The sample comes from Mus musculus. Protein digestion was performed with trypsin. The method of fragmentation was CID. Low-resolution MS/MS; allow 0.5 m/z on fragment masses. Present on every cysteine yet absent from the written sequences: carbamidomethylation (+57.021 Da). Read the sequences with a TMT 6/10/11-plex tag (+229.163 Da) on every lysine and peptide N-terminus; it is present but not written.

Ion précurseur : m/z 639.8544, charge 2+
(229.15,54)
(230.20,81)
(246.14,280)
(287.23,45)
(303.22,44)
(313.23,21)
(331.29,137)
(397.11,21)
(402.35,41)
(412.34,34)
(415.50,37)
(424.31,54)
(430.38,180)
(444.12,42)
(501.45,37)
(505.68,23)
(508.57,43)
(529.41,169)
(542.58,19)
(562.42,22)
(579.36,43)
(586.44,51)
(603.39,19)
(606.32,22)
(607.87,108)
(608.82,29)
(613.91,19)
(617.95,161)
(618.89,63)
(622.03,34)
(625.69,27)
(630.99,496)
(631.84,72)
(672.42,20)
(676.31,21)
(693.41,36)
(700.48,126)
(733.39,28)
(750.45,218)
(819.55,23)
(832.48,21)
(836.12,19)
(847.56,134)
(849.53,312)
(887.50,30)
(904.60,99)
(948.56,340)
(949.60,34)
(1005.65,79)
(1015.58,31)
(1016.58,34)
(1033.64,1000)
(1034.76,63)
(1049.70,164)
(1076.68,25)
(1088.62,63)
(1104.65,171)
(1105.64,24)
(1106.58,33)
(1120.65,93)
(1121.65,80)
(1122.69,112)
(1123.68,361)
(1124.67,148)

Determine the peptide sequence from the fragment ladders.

Precursor record: m/z 639.8544 | charge 2+ | neutral mass 1277.694 Da.

In the y series, reading runs from the C-terminus and begins at water plus a proton (19.018):
y2 246.14: +227.12 = tentatively A + R, or L/I + N, or Q + V, order unknown
y? 579.36: +333.22 = tentatively F + W, or M(+15.99) + W, order unknown
y? 693.41: +114.05 = N
y? 750.45: +57.04 = G
y? 849.53: +99.08 = V
y? 948.56: +99.03 = V
Gap from the last y ion to MH+: 330.14 = T with the terminal +229.16

b ladder, starting at 1.007 for a proton, read from the N-terminus:
b1 331.29: +330.28 = T with the terminal +229.16
b2 430.38: +99.09 = V
b3 529.41: +99.03 = V
b4 586.44: +57.03 = G
b5 700.48: +114.04 = N
b6 847.56: +147.08 = F
b7 904.60: +57.04 = G
b8 1033.64: +129.04 = E
b9 1104.65: +71.01 = A
Step from the last b ion to MH+ less water: 156.04 = R

Peptide matched to the spectrum: TVVGNFGEAR, computed mass 1277.693 Da.

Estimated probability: 99%
Fragment ions: 229.15 [y2-NH3]; 246.14 [y2]; 303.22 [a1]; 331.29 [b1]; 402.35 [a2]; 412.34 [b2-H2O]; 430.38 [b2]; 501.45 [a3]; 529.41 [b3]; 562.42 [y5-NH3]; 579.36 [y5]; 586.44 [b4]; 630.99 [precursor-H2O²⁺]; 676.31 [y6-NH3]; 693.41 [y6]; 700.48 [b5]; 733.39 [y7-NH3]; 750.45 [y7]; 819.55 [a6]; 832.48 [y8-NH3]; 847.56 [b6]; 849.53 [y8]; 887.50 [b7-NH3]; 904.60 [b7]; 948.56 [y9]; 949.60 [y9 M+1]; 1005.65 [a8]; 1015.58 [b8-H2O]; 1016.58 [b8-NH3]; 1033.64 [b8]; 1034.76 [b8 M+1]; 1076.68 [a9]; 1104.65 [b9]; 1105.64 [b9 M+1]